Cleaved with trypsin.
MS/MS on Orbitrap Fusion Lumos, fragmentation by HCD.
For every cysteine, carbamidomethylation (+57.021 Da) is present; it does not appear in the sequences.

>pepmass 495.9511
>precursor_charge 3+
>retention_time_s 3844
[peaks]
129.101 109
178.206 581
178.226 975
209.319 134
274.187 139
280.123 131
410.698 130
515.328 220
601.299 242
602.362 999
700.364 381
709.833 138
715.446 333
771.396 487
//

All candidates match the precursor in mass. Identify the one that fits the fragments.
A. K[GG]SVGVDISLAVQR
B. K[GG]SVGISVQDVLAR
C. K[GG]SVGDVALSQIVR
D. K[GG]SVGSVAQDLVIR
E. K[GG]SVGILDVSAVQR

Candidate C, K[GG]SVGDVALSQIVR.

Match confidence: very strong
Annotation: [(274.187, "y2"), (515.328, "y4"), (601.299, "b5"), (602.362, "y5"), (700.364, "b6"), (715.446, "y6"), (771.396, "b7")]